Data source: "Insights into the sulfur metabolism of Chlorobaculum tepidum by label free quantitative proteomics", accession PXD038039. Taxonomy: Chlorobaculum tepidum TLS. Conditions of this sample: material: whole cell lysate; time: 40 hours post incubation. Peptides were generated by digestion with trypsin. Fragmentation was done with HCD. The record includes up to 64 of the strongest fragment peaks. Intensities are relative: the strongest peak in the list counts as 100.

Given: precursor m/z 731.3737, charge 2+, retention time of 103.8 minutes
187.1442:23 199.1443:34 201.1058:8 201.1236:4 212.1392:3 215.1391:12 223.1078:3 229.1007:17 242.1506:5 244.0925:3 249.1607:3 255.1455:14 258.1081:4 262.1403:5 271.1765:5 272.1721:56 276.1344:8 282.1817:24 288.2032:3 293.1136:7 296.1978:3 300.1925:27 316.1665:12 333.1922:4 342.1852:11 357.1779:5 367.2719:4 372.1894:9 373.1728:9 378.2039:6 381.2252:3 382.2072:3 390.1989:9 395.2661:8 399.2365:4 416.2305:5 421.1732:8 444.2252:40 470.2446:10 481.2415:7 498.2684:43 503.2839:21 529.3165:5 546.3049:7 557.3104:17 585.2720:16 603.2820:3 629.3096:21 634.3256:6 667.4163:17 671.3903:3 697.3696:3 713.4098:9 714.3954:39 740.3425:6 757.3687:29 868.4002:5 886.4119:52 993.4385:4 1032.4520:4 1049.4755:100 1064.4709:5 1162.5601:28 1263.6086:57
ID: VVTLYEQMPEPR
How sure: 99%
Modifications: none | Molecular formula: C65H104N16O20S | Calculated monoisotopic mass: 1460.7334 Da | Share of listed intensity explained: 65% | Backbone bonds with an ion: 8 of 11 | Organism: Chlorobaculum tepidum | Measured neutral mass: 1460.733 Da | Order not fixed by the main ion series: P9-E10, P11-R12
Peak labels:
m/z 272.17: y2
m/z 498.27: y4
m/z 629.31: y5
m/z 757.37: y6
m/z 886.41: y7
m/z 1049.48: y8
m/z 1162.56: y9
m/z 1263.61: y10
m/z 199.14: b2
m/z 300.19: b3
m/z 255.15: y2-NH3
m/z 481.24: y4-NH3
m/z 740.34: y6-NH3
m/z 868.40: y7-H2O
m/z 1032.45: y8-NH3
m/z 282.18: b3-H2O
m/z 395.27: b4-H2O
m/z 187.14: internal TL-CO
m/z 201.11: internal MP-CO
m/z 201.12: internal VT
m/z 215.14: internal TL
m/z 229.10: internal MP
m/z 258.11: internal EQ
m/z 293.11: internal YE
m/z 378.20: internal TLY
m/z 421.17: internal YEQ